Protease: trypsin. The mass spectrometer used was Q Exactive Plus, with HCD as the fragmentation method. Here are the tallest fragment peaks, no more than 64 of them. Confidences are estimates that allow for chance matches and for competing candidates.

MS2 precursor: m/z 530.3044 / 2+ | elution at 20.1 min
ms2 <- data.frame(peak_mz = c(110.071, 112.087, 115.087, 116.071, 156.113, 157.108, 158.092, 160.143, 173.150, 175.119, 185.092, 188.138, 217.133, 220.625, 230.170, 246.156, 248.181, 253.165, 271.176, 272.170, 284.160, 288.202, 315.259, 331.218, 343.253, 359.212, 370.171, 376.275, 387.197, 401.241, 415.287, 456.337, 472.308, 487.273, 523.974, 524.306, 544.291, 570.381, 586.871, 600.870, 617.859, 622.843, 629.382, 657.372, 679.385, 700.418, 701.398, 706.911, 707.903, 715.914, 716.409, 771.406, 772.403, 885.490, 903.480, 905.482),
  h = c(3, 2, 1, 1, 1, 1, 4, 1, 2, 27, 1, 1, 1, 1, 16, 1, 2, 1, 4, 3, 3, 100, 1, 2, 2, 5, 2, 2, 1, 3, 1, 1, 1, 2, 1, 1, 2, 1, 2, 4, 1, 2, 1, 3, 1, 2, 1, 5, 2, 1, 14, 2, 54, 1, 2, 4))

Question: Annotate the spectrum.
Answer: 175.119 -> y_1 +R, 288.202 -> y_2 +I, 701.398 -> y_6, 359.212 -> b_1 +[TMT6plex]-E, 487.273 -> b_2 +Q, 544.291 -> b_3 +G, 657.372 -> b_4 +L, 772.403 -> b_5 +D, 885.490 -> b_6 +I, 157.108 -> y_1-H2O, 158.092 -> y_1-NH3, 271.176 -> y_2-NH3, 331.218 -> a_1, 629.382 -> a_4, 112.087 -> imm R-NH3, 230.170 -> intact tag

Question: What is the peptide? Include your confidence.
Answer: [TMT6plex]-EQGLDIR
Probability: 95%
Other candidates: n/a

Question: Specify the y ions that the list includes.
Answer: y1, y2 and y6.

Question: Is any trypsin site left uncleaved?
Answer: No, none.

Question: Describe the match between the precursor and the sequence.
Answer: The theoretical value, m/z 530.3034, yields a relative error of +1.8 ppm.

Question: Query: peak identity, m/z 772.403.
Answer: m/z 772.403 = b_5; the first 5 residues (EQGLD), charge 1+.